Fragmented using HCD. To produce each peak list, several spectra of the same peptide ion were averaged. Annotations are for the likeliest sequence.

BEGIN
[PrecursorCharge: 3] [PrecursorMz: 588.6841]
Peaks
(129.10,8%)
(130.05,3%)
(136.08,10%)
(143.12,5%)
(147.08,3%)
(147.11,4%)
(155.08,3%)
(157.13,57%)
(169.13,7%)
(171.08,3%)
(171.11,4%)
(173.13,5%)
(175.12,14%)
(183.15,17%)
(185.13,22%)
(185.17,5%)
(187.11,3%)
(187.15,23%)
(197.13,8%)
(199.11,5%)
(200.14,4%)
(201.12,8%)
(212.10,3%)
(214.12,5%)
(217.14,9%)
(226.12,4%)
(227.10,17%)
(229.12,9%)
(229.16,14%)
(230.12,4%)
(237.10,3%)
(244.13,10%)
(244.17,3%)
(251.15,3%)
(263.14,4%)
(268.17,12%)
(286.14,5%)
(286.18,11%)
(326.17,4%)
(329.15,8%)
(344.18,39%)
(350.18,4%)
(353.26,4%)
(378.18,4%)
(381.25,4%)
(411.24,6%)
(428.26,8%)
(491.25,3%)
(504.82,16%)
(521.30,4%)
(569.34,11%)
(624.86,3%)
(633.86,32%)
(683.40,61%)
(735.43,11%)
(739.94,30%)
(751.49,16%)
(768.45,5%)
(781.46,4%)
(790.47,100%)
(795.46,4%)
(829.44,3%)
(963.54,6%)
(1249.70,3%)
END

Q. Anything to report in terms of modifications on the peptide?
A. Negative.

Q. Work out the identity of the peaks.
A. y1 +R (175.12) | y4 +PGV (428.26) | y7 +PLL (751.49) | y9++ +TR (504.82) | y10++ +E (569.34) | y11++ +E (633.86) | y12++ +V (683.40) | y13++ +L (739.94) | y14++ +T (790.47) | b2 +AI (185.13) | b3 +T (286.18) | y4-NH3 (411.24) | y11-NH3 (1249.70) | y11-H2O++ (624.86) | y14-H2O++ (781.46) | b3-H2O (268.17) | b4-H2O (381.25) | a2 (157.13) | int(PG) (155.08) | int(VE-CO) (201.12) | int(VE) (229.12)

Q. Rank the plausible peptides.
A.
* AITLVEETRPLLPGVR [99%]